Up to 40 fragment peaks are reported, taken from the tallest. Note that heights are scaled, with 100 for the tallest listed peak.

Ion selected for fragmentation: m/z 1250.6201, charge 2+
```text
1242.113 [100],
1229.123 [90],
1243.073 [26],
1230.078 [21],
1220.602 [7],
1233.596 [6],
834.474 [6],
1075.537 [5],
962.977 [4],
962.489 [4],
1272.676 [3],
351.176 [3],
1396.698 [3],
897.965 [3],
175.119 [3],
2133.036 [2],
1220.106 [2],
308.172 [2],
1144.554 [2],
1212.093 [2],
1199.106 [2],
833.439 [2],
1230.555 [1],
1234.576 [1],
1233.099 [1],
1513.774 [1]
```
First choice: (carb)-AVHPEEELRGFAQYQQGIQTR
Estimated probability: 0.35
Neutral mass: 2499.226 Da
Assigned peaks:
```text
1242.113 [100] precursor-NH3²⁺,
1229.123 [90] unknown,
1243.073 [26] unknown,
1230.078 [21] unknown,
1220.602 [7] unknown,
1233.596 [6] unknown,
834.474 [6] unknown,
1075.537 [5] y18²⁺,
962.977 [4] unknown,
962.489 [4] y16²⁺,
1272.676 [3] unknown,
351.176 [3] b3,
1396.698 [3] y12,
897.965 [3] y15²⁺,
175.119 [3] y1,
2133.036 [2] y18-NH3,
1220.106 [2] unknown,
308.172 [2] unknown,
1144.554 [2] unknown,
1212.093 [2] unknown,
1199.106 [2] unknown,
833.439 [2] y14²⁺,
1230.555 [1] unknown,
1234.576 [1] unknown,
1233.099 [1] unknown,
1513.774 [1] unknown
```

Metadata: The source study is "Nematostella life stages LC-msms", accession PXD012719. The material is from Nematostella vectensis. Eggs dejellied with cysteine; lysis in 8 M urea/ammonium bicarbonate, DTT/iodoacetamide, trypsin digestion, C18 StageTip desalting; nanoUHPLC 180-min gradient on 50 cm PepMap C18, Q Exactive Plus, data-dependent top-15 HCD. The protein sample was treated with trypsin for digestion. The fragmentation method was HCD.